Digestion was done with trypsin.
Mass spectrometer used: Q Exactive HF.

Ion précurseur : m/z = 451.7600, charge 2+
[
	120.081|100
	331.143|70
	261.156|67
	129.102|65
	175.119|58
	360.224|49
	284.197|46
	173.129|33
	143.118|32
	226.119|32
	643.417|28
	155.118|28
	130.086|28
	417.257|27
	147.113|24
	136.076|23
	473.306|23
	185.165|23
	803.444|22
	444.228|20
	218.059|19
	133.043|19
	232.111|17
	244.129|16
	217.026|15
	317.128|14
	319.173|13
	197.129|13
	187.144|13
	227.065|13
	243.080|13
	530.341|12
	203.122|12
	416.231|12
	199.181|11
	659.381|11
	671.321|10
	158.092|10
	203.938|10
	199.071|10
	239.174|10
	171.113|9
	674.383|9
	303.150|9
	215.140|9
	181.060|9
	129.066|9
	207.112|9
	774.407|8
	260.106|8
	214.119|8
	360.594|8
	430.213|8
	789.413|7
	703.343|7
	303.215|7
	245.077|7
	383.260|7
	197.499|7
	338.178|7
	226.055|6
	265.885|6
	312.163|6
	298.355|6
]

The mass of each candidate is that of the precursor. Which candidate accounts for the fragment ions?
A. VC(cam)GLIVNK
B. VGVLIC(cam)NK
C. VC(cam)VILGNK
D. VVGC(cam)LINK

Choose A, VC(cam)GLIVNK. Series b and y, matched ions: 9 for A, 3 for B, 5 for C and 3 for D.

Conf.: 99%
Peak annotations: 147.11 = y1, 261.16 = y2, 360.22 = y3, 473.31 = y4, 643.42 = y6, 803.44 = y7, 260.11 = b2, 317.13 = b3, 430.21 = b4, 129.10 = y1-H2O, 130.09 = y1-NH3, 244.13 = y2-NH3, 232.11 = a2, 284.20 = int. GLI, 331.14 = int. C(cam)GL, 444.23 = int. C(cam)GLI, 133.04 = imm(C(cam))